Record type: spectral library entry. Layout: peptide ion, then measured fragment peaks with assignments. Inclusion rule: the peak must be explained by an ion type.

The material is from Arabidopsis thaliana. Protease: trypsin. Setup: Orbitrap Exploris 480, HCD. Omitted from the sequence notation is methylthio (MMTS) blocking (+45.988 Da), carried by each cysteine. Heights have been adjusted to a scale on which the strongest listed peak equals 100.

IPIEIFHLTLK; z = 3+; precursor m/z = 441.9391
120.081 13 imm(F)
129.103 19 y1-H2O
130.087 20 y1-NH3
147.113 26 y1
183.150 100 a2
187.145 2 int. LT-CO
197.129 3 int. LT-H2O
211.145 30 b2
215.140 24 int. LT
243.135 20 int. IE
251.152 4 int. HL
260.198 10 y2
285.136 3 int. FH
306.199 5 y5^2+
340.188 27 int. PIE
352.200 3 int. HLT
361.246 13 y3
379.733 5 y6^2+
398.218 10 int. IFH
404.246 62 y10^3+
425.745 4 b7^2+
436.275 8 y7^2+
453.272 12 b4
456.319 2 y4-H2O
465.284 3 int. HLTL
474.330 18 y4
491.791 21 y8-H2O^2+
499.268 5 int. FHLT
500.797 16 y8^2+
511.305 4 int. IFHL
523.806 3 b9-H2O^2+
527.262 6 int. EIFH
557.339 15 y9^2+
593.381 2 y5-H2O
600.341 5 int. PIEIF
611.390 20 y5
737.400 8 int. PIEIFH
758.458 28 y6
871.542 22 y7
982.576 9 y8-H2O
1000.585 39 y8
1113.674 9 y9
Match confidence: 99%